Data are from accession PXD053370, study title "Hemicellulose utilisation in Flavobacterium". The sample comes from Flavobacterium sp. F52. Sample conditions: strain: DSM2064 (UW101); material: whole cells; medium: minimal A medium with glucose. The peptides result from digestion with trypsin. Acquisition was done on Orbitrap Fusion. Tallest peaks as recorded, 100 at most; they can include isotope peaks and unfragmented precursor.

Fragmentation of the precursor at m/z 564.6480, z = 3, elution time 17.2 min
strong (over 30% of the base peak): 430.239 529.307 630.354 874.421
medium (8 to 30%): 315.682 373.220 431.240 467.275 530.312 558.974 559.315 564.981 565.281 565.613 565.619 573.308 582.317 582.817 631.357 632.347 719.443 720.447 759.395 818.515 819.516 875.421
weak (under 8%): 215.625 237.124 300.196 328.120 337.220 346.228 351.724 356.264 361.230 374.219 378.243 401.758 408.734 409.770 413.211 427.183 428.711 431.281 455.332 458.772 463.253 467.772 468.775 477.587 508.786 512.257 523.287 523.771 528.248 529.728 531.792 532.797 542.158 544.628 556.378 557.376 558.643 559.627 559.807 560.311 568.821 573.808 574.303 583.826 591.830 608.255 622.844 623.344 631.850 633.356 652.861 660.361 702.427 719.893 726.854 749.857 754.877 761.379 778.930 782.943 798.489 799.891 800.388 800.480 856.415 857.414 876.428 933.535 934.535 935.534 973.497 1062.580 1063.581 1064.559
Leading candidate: KKVVTYVDETVGPTR (secure)
Modified residues: none
Mass error: -1.9 ppm
Share of listed intensity explained: 68%
Precursor neutral mass: 1690.922 Da
Order not fixed by the main ion series: K1-V3, P13-R15
Matched peaks: 373.220 y3 | 430.239 y4 | 215.625 y4^2 | 529.307 y5 | 630.354 y6 | 315.682 y6^2 | 759.395 y7 | 874.421 y8 | 973.497 y9 | 356.264 b3 | 455.332 b4 | 556.378 b5 | 719.443 b6 | 818.515 b7 | 933.535 b8 | 467.275 b8^2 | 1062.580 b9 | 531.792 b9^2 | 582.317 b10^2 | 631.850 b11^2 | 660.361 b12^2 | 413.211 y4-NH3 | 856.415 y8-H2O | 428.711 y8-H2O^2 | 523.287 b9-NH3^2 | 573.308 b10-H2O^2 | 622.844 b11-H2O^2 | 558.643 parent-H2O^3 | 558.974 parent-NH3^3 | 463.253 internal VVTY | 431.240 y4 M+1 | 467.772 b8^2 M+1 | 530.312 y5 M+1 | 573.808 b10-H2O^2 M+1 | 582.817 b10^2 M+1 | 623.344 b11-H2O^2 M+1 | 631.357 y6 M+1 | 720.447 b6 M+1 | 819.516 b7 M+1 | 857.414 y8-H2O M+1 | 875.421 y8 M+1 | 876.428 y8 M+2 | 1063.581 b9 M+1